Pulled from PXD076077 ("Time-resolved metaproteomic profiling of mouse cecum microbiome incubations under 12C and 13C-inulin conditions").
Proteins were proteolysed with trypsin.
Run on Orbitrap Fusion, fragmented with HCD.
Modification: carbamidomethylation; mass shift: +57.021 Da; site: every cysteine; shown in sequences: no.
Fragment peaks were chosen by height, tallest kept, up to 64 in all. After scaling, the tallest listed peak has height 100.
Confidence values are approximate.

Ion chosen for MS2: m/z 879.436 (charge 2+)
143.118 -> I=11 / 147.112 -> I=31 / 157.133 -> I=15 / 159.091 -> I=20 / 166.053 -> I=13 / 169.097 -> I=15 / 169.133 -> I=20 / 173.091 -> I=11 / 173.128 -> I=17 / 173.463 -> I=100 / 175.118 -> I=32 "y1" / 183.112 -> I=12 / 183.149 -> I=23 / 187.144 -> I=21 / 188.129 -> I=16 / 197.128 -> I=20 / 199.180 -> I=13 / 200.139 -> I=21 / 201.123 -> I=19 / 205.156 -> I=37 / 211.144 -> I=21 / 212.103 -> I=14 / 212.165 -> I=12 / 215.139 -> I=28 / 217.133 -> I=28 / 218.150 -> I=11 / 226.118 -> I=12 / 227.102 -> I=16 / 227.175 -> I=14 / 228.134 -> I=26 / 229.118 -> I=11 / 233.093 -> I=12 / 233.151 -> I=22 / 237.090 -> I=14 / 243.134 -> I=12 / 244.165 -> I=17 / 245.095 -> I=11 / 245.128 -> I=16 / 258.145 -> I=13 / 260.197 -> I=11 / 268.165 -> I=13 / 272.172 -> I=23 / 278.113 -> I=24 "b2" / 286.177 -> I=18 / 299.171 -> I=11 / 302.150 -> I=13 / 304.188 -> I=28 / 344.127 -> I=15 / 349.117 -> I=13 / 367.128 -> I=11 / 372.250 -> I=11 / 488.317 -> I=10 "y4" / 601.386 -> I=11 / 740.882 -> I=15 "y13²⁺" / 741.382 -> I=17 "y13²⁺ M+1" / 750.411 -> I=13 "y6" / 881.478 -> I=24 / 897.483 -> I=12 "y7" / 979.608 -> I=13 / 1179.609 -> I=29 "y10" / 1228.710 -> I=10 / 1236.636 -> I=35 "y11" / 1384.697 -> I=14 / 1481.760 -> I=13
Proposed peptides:
  YNPFGPGQFFDLSIR [probable]
Molecular formula: C84H116N20O22
Calculated monoisotopic mass: 1756.8573 Da
Share of listed intensity explained: 16%
Backbone bonds with an ion: 7 of 14